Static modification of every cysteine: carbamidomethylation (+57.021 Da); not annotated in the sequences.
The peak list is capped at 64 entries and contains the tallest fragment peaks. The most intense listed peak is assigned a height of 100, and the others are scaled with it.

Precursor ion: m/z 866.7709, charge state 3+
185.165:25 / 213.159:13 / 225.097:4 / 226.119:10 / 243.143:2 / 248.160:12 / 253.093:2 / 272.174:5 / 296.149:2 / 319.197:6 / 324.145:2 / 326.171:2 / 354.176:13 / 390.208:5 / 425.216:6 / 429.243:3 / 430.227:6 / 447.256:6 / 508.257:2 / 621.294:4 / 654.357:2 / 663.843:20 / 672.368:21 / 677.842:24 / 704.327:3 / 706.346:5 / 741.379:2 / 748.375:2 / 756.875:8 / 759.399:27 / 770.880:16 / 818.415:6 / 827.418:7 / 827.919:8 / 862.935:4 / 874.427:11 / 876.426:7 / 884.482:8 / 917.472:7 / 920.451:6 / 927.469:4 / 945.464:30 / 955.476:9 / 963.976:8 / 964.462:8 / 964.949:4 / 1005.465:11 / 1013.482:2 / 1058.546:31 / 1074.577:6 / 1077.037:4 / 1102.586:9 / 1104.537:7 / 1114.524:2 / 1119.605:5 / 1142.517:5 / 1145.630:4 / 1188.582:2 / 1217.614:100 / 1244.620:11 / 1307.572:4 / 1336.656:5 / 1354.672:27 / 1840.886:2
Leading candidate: IVETAVRDAFDHWLADSPQQATK (prob. 99%)
Mods: none
Chemical formula: C115H176N32O37
Monoisotopic mass: 2597.2874 Da
Precursor mass error: +1.3 ppm
Bond coverage: 13 of 22
Neutral mass: 2597.291 Da
Residues whose order the peaks leave open: I1-V2, E3-D8, A9-F10, P18-Q19, T22-K23
Annotation: a2+ 185.165, b2+ 213.159, int. DH-CO 225.097, int. PQ 226.119, y2+ 248.160, int. DH 253.093, int. HW-CO 296.149, y3+ 319.197, int. HW 324.145, int. PQQ 354.176, int. PQQA 425.216, y4-H2O+ 429.243, y4-NH3+ 430.227, y4+ 447.256, y6-H2O+ 654.357, y6+ 672.368, b12++ 677.842, y7+ 759.399, b13++ 770.880, b14-H2O++ 818.415, b14++ 827.418, b14++ isotope 827.919, b15++ 862.935, y8+ 874.427, b8+ 884.482, b16++ 920.451, y9+ 945.464, b17++ 963.976, y10+ 1058.546, b10+ 1102.586, b11+ 1217.614, y11+ 1244.620, b12-H2O+ 1336.656, b12+ 1354.672

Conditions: The sample was obtained from Hyphomicrobium sp. MC8b. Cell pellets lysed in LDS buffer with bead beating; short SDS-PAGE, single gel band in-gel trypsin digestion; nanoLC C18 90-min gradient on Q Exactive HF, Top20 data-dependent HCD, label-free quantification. The sample: strain: MC8b; material: cells; medium: mineral minimal medium; time: exponential phase; genome: PRJEB40967. Protease used: trypsin. Instrument used: Q Exactive HF.